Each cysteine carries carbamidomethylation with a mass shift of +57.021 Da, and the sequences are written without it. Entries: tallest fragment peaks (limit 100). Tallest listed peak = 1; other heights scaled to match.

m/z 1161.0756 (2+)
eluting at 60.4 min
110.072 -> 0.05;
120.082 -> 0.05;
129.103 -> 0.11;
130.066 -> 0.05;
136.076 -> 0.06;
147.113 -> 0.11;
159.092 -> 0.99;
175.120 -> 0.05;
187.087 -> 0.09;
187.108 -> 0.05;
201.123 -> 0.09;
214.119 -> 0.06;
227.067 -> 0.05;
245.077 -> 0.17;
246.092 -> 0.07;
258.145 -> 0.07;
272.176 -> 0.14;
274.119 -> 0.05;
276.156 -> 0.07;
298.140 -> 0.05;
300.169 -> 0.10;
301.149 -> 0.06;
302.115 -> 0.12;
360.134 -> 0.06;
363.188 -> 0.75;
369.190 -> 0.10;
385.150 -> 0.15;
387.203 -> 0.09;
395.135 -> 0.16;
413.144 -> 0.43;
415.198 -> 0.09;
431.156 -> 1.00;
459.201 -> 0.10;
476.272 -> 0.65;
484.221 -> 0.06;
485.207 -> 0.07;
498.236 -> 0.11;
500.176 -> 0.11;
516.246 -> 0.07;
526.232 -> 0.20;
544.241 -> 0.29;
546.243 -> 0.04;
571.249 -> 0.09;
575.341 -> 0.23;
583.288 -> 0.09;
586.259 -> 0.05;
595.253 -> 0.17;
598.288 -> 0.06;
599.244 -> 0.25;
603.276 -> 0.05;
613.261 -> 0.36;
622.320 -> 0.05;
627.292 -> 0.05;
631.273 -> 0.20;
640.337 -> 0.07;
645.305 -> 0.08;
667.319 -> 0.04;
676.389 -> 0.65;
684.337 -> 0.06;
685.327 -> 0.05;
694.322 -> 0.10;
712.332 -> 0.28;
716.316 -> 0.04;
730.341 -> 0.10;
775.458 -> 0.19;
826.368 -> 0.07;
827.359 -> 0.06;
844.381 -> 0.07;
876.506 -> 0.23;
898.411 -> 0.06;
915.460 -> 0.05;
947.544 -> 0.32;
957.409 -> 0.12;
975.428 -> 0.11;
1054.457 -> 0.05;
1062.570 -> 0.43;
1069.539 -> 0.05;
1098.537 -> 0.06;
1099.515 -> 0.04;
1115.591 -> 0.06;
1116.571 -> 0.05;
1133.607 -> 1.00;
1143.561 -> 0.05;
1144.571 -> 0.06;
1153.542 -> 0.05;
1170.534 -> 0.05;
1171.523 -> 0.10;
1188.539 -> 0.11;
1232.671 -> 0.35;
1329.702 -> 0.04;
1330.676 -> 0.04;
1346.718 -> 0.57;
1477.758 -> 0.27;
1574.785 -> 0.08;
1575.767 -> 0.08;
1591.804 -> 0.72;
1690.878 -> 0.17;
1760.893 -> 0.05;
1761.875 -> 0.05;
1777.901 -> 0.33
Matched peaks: 147.113 is y1 +K; 276.156 is y2 +E; 363.188 is y3 +S; 476.272 is y4 +I; 575.341 is y5 +V; 676.389 is y6 +T; 775.458 is y7 +V; 876.506 is y8 +T; 947.544 is y9 +A; 1062.570 is y10 +D; 1133.607 is y11 +A; 1232.671 is y12 +V; 1346.718 is y13 +N; 1477.758 is y14 +M; 1591.804 is y15 +N; 1690.878 is y16 +V; 1777.901 is y17 +S; 245.077 is b2 +ED; 431.156 is b3 +W; 544.241 is b4 +L; 631.273 is b5 +S; 730.341 is b6 +V; 844.381 is b7 +N; 975.428 is b8 +M; 1188.539 is b10 +NV; 129.103 is y1-H2O; 258.145 is y2-H2O; 1115.591 is y11-H2O; 1116.571 is y11-NH3; 1329.702 is y13-NH3; 1574.785 is y15-NH3; 227.067 is b2-H2O; 413.144 is b3-H2O; 526.232 is b4-H2O; 613.261 is b5-H2O; 712.332 is b6-H2O; 826.368 is b7-H2O; 827.359 is b7-NH3; 957.409 is b8-H2O; 1170.534 is b10-H2O; 516.246 is a4; 603.276 is a5; 187.108 is int(SV); 201.123 is int(LS); 214.119 is int(VN); 246.092 is int(NM); 272.176 is int(WL-CO); 274.119 is int(DW-CO); 300.169 is int(WL); 301.149 is int(SVN); 302.115 is int(DW); 360.134 is int(NMN); 369.190 is int(WLS-H2O); 387.203 is int(WLS); 415.198 is int(DWL); 459.201 is int(VNMN); 159.092 is W immonium
Match: EDWLSVNMNVADATVTVISEK, very strong
Chemical formula: C100H161N25O36S
Bond coverage: 19 of 20
Protein match: Amyloid beta precursor protein binding family B member 2 (APBB2, Q92870)
Residues: 623-643
Taxon: Homo sapiens
Order not fixed by the main ion series: E1-D2

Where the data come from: The sample is from Homo sapiens. The peptides result from digestion with trypsin. Fragmentation type: HCD.